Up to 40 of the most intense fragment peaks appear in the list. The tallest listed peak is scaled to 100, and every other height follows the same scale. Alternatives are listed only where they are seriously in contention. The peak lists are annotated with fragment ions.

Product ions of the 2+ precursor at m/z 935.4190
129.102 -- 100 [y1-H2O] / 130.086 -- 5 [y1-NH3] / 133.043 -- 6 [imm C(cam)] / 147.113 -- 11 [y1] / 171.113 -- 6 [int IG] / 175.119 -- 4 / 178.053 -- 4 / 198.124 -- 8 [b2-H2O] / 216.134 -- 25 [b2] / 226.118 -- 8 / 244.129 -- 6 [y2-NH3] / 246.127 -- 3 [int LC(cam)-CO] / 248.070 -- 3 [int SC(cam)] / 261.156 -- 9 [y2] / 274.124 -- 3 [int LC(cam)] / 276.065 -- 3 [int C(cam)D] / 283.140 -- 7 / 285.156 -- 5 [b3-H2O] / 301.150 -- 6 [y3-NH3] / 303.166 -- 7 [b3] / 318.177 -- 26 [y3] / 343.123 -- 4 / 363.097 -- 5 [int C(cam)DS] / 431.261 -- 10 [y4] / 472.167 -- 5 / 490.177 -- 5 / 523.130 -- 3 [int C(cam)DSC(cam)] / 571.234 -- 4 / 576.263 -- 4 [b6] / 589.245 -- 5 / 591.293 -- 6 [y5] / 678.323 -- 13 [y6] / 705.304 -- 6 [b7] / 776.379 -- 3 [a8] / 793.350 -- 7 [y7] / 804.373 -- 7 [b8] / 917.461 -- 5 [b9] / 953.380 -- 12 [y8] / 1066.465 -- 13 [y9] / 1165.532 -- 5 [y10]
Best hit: SKSGSEEVLC(cam)DSC(cam)IGNK, 0.99
Modified residues: carbamidomethylation on C10 and carbamidomethylation on C13 | Chemical formula: C73H124N22O31S2 | Theoretical neutral mass: 1868.8244 Da | Mass error: -0.5 ppm | Matched intensity: 88% | Bond coverage: 13 of 16 | Measured neutral mass: 1868.823 Da | Residues whose order the peaks leave open: S1-K2, G4-E6

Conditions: The sample analysed here came from Homo sapiens. Proteolysis: trypsin. Which fragmentation method? HCD.